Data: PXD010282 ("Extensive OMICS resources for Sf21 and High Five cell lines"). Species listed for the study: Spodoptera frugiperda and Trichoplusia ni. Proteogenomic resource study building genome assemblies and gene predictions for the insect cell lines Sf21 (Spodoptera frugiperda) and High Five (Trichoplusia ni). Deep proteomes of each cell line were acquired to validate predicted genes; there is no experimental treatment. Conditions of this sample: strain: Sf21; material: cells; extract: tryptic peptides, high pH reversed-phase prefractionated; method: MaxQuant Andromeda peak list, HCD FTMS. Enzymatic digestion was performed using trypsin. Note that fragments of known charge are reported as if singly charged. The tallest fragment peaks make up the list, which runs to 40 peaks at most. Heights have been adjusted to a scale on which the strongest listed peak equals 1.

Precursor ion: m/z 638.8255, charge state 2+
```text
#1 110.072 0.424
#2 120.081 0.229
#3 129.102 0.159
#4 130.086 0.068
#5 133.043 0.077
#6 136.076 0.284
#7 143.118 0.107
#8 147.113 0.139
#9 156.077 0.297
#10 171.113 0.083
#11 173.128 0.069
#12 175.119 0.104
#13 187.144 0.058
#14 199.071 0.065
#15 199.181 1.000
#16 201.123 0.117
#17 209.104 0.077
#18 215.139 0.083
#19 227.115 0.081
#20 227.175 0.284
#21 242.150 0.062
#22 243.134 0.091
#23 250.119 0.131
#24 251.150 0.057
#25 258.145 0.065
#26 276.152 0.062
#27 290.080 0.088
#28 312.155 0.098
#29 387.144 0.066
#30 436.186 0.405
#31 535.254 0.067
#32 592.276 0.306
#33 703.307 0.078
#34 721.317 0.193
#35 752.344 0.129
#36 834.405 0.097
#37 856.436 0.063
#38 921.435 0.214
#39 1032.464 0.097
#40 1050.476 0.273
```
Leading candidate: LIESLEGVC(cam)EK
Estimated confidence: 0.99
Chemical formula: C54H93N13O20S
Monoisotopic mass: 1275.6381 Da
Precursor mass error: -1.3 ppm
Cleavages seen: 9 of 10
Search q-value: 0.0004
Protein match: Protein canopy homolog 4 (LOC118262846, A0A9R0CVD5)
Location: 86-96
Residues the ladder does not order: none
Matched peaks: 129.102 (y1-H2O); 130.086 (y1-NH3); 133.043 (Imm-C(cam)); 147.113 (y1); 173.128 (int. SL-CO); 199.181 (a2); 201.123 (int. SL); 215.139 (int. IE-CO); 227.175 (b2); 243.134 (int. IE); 258.145 (y2-H2O); 276.152 (y2); 290.080 (int. C(cam)E); 436.186 (y3); 535.254 (y4); 592.276 (y5); 703.307 (y6-H2O); 721.317 (y6); 834.405 (y7); 921.435 (y8); 1032.464 (y9-H2O); 1050.476 (y9)